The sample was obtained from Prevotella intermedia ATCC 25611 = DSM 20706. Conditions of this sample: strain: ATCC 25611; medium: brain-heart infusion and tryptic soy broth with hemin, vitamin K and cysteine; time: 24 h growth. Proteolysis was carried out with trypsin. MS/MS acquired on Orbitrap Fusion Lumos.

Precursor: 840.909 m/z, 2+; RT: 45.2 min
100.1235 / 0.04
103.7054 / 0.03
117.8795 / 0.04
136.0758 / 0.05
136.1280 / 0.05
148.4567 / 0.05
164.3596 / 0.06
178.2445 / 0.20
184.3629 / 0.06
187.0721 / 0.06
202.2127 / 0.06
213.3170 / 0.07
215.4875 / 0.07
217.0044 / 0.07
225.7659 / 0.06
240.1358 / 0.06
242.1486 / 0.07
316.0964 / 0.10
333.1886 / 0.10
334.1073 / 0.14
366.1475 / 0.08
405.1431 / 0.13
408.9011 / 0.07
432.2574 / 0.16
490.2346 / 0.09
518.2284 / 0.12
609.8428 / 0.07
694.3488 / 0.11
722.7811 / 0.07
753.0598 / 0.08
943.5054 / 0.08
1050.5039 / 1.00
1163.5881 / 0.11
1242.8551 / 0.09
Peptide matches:
* IAGEM[+15.9949]LPC[+57.0215]VFDVSAR [90%]
Modifications: oxidation on M5 and carbamidomethylation on C8
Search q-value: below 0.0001
Residues whose order the peaks leave open: I1-G3, E4-M5, P7-V9, F10-D11, S13-R15
Ion assignments:
187.0721 internal-GE
242.1486 b3
316.0964 internal-GEM[+15.9949]-H2O
333.1886 y3
334.1073 internal-GEM[+15.9949]
405.1431 internal-AGEM[+15.9949]
432.2574 y4
490.2346 a5
518.2284 b5
694.3488 y6
1050.5039 y9
1163.5881 y10